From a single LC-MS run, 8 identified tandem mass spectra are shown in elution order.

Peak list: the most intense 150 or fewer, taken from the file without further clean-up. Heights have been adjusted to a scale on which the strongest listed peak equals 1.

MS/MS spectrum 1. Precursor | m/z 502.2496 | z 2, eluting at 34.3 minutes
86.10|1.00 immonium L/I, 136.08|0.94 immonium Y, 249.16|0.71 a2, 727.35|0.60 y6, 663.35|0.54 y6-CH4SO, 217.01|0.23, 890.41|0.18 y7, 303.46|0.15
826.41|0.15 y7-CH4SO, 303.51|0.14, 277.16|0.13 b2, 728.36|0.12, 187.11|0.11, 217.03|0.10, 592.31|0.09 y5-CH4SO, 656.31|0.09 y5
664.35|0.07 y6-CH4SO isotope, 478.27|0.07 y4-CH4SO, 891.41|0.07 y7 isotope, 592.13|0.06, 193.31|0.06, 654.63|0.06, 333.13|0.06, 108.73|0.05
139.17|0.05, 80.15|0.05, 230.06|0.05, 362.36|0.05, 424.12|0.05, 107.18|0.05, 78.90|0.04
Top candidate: LYANM(+15.99)FTK
Confidence: high, 90%
Mods: oxidation on M5; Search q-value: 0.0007; Organism: Drosophila melanogaster

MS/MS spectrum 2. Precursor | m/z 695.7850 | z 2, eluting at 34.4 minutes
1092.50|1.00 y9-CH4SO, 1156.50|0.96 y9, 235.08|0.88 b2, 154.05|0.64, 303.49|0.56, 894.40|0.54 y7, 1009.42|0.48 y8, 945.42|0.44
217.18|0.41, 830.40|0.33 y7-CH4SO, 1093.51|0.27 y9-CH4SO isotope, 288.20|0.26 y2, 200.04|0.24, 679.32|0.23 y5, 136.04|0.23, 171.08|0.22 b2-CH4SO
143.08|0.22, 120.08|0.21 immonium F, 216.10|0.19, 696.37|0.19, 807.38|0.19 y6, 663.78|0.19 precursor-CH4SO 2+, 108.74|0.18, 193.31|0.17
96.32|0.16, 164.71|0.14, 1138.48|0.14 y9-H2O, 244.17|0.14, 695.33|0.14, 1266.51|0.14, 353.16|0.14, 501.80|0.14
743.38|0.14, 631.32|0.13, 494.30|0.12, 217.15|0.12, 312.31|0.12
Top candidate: SM(+15.99)FDSQM(+15.99)DELR
Confidence: very high, 99%
Mods: oxidation on M2 and oxidation on M7; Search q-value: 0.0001; Organism: Drosophila melanogaster

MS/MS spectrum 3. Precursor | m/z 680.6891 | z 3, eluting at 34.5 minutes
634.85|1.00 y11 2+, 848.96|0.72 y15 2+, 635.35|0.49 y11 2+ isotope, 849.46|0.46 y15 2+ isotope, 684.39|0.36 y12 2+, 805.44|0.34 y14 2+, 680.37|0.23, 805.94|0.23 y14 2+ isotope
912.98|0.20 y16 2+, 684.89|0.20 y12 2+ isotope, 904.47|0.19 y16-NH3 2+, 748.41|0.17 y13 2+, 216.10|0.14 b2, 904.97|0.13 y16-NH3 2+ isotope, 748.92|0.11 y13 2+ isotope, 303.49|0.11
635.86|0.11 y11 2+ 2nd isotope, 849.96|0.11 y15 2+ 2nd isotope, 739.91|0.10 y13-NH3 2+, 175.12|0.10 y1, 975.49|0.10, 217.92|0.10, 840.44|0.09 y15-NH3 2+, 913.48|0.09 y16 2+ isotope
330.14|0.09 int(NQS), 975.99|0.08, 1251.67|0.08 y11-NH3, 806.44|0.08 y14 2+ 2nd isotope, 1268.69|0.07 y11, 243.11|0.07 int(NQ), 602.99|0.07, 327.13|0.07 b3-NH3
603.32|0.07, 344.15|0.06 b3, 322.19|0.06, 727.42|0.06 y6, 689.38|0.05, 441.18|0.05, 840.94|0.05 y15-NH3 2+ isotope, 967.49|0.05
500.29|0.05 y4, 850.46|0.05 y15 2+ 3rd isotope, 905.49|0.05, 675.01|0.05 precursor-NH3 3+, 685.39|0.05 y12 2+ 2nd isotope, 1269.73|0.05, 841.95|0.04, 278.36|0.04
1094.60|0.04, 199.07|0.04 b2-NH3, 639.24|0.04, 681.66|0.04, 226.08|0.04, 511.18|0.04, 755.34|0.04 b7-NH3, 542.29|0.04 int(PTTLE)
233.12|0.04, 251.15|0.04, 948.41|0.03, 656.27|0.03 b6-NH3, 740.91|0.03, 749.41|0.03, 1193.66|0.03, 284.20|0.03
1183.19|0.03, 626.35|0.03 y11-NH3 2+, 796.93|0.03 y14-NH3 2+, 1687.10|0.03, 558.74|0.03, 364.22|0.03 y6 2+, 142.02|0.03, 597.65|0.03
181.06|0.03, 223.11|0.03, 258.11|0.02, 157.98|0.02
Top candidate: TNQSNQVPTTLEARPVER
Confidence: very high, 99%
Mods: none; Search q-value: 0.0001; Organism: Drosophila melanogaster

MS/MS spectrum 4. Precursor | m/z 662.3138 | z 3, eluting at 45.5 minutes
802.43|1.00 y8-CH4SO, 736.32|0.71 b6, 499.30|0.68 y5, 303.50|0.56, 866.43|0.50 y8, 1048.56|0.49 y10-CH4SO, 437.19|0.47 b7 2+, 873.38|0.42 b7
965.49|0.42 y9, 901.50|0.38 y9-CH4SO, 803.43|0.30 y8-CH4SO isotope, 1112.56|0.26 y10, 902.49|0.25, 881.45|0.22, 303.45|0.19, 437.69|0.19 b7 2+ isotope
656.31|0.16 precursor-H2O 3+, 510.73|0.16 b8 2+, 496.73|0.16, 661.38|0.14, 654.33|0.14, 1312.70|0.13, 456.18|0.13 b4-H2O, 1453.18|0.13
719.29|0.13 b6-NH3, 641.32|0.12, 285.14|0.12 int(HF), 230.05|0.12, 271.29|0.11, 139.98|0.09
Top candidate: KDDDVYHFVGYM(+15.99)PIGGR
Confidence: high, 90%
Mods: oxidation on M12; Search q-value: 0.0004; Organism: Drosophila melanogaster

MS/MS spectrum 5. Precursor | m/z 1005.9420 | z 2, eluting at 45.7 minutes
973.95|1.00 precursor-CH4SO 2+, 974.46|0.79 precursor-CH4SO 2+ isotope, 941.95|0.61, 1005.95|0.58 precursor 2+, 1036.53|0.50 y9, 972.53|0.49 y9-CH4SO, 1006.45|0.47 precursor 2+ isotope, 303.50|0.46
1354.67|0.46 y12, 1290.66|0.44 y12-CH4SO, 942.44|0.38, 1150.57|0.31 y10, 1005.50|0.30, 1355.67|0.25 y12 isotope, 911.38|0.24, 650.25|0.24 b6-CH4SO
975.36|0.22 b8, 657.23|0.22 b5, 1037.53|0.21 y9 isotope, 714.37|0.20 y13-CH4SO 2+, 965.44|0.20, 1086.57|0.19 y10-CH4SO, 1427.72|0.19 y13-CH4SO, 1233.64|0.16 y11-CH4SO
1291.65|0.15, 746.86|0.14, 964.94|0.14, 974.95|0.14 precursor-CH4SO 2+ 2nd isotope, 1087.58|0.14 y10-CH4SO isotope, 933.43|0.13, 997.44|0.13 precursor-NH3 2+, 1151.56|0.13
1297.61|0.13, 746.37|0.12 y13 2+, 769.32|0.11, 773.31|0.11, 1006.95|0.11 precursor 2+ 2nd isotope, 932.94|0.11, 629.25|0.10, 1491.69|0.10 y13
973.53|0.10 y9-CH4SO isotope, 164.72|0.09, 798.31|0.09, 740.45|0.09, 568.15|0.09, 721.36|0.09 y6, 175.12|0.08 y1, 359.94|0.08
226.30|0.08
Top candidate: (+42.01)-M(+15.99)NSEHGFNPAFNM(+15.99)ATIR
Confidence: high, 90%
Mods: acetylation on the N-terminus, oxidation on M1 and oxidation on M13; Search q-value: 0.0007; Organism: Drosophila melanogaster

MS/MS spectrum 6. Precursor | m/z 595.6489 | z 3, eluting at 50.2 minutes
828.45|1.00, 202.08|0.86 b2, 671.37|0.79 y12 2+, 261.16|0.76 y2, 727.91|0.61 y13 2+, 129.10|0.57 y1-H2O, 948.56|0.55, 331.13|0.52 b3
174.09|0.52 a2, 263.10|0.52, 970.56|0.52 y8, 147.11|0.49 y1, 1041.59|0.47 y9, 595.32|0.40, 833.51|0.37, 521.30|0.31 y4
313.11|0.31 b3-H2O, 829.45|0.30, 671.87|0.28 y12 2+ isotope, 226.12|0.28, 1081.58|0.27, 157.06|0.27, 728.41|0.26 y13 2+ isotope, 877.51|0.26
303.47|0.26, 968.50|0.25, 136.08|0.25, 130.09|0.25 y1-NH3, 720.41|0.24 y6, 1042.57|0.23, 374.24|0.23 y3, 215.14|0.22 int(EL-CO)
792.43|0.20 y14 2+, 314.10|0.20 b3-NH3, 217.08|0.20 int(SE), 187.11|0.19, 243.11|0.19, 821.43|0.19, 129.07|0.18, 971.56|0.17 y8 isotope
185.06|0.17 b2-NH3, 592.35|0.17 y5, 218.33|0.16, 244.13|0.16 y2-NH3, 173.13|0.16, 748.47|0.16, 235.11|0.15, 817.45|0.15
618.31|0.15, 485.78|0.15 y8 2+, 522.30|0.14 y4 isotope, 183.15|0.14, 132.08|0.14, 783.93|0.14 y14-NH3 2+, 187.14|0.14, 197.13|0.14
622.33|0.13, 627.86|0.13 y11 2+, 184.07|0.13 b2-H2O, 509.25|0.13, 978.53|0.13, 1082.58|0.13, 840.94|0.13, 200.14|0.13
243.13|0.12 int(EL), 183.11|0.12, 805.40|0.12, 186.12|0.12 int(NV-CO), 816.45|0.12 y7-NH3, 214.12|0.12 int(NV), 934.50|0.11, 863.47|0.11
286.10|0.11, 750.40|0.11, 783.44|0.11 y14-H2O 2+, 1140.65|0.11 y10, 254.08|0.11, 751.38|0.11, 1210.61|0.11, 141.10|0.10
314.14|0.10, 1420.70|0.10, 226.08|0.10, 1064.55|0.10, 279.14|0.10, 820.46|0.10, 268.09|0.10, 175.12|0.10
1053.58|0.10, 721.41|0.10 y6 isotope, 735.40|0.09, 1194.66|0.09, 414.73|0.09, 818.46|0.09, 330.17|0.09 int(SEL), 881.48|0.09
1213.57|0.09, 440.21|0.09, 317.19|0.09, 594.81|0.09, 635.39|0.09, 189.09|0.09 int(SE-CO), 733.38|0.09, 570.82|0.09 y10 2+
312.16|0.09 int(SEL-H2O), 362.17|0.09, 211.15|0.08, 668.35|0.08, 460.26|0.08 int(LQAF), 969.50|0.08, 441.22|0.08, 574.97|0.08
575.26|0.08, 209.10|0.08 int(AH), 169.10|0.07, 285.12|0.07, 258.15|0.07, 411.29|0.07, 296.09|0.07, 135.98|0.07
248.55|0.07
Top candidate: NSELSNVAHLQAFINK
Confidence: very high, 99%
Mods: none; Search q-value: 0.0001; Organism: Drosophila melanogaster

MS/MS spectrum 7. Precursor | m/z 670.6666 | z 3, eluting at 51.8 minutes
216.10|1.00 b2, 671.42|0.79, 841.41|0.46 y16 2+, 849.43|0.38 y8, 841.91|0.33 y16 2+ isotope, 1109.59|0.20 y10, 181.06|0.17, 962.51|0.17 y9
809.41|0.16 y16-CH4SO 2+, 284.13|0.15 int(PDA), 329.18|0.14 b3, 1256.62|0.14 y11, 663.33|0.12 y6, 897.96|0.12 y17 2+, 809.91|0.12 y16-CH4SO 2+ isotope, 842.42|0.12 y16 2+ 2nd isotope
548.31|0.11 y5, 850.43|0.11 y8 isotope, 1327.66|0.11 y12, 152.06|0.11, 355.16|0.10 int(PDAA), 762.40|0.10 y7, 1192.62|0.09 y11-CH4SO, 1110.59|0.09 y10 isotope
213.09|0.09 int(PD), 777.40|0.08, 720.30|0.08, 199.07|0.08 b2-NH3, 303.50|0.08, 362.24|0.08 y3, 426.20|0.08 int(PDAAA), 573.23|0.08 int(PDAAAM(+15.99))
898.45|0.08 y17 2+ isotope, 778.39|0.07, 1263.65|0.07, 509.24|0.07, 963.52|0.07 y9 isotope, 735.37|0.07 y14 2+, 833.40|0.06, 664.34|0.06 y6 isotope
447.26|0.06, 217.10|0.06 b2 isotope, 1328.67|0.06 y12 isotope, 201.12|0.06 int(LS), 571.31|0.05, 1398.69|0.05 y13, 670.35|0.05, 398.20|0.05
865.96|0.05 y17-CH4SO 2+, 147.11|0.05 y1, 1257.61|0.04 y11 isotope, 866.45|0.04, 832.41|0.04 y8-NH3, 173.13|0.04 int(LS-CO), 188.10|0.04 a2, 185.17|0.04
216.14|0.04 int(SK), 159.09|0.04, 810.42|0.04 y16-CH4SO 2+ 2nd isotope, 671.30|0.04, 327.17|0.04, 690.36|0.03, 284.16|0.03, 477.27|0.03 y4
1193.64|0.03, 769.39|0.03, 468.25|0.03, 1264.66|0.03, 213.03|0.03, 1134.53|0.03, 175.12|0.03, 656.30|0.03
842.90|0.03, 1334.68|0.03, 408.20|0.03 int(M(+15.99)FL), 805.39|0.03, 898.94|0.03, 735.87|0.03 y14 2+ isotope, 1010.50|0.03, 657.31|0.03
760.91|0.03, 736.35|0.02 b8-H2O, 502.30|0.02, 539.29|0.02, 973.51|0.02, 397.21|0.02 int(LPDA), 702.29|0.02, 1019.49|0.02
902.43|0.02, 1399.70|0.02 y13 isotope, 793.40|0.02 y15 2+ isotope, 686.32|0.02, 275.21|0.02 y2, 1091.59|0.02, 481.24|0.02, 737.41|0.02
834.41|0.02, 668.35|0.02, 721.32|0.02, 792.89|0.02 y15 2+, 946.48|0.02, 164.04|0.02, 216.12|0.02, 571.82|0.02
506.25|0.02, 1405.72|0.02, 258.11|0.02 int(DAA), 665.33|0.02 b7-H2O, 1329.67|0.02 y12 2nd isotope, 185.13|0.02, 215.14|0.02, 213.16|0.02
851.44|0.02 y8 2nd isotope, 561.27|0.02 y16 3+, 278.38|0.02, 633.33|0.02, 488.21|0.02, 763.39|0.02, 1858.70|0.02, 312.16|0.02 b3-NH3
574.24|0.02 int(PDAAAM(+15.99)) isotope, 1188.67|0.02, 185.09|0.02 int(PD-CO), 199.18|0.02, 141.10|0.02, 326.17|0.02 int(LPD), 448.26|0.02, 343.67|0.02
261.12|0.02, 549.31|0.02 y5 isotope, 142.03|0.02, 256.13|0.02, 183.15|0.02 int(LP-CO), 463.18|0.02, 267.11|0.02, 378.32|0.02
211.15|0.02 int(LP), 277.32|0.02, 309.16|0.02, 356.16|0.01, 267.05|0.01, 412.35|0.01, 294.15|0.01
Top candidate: SQLPDAAAM(+15.99)FLSVDADSKK
Confidence: very high, 99%
Mods: oxidation on M9; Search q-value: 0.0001

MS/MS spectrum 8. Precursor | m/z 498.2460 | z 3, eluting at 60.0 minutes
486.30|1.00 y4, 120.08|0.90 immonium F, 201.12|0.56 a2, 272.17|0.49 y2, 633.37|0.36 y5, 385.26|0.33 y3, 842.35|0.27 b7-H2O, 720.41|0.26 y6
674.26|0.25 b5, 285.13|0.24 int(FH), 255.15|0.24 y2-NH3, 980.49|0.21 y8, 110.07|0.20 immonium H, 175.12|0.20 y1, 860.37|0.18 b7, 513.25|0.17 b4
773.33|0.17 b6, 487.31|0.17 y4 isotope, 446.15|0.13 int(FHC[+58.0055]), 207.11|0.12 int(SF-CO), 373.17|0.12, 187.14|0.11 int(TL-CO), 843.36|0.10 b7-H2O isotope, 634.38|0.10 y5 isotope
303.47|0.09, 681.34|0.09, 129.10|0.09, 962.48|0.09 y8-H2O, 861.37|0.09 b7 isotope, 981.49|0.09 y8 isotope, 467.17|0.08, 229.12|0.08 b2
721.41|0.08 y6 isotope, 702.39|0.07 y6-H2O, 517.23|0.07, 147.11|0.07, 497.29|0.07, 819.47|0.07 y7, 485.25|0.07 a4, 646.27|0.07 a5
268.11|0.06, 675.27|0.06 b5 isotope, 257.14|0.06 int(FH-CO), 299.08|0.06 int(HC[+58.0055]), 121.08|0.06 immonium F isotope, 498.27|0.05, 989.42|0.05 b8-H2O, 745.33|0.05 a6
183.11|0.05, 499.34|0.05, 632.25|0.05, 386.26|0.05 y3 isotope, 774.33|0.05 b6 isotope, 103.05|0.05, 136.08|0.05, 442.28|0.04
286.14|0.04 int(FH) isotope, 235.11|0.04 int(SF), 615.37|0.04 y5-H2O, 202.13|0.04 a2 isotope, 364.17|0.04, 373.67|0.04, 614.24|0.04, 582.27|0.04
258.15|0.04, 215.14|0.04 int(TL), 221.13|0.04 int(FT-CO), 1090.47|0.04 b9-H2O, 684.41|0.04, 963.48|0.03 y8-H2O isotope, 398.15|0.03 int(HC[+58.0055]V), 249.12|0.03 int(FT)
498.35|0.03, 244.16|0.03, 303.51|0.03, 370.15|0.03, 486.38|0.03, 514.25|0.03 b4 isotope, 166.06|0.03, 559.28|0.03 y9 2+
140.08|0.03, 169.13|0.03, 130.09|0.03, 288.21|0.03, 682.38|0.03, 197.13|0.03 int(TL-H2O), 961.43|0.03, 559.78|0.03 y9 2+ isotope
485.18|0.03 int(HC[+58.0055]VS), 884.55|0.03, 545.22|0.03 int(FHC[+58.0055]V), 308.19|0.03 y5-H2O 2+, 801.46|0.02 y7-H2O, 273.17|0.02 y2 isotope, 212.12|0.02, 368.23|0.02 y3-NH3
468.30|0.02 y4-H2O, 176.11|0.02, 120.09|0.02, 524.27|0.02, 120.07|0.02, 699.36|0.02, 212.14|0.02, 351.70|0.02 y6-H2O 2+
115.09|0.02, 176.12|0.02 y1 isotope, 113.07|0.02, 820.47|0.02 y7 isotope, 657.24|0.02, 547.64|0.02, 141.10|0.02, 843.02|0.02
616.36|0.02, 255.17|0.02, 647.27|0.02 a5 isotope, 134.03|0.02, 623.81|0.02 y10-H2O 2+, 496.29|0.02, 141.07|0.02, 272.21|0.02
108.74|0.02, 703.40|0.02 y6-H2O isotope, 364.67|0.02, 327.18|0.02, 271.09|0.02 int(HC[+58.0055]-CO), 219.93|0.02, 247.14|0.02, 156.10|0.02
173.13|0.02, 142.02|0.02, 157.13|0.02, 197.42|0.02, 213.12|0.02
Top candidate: DLFHC[+58.0055]VSFTLPR
Confidence: high, 90%
Organism: Bos taurus

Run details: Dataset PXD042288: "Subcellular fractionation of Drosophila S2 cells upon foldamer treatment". The material is from Drosophila melanogaster. Conditions of this sample: material: cultured cells; medium: Schneider's Drosophila medium; time: 48 h. Peptides were generated by digestion with trypsin. Instrument and fragmentation method: Q Exactive HF, HCD.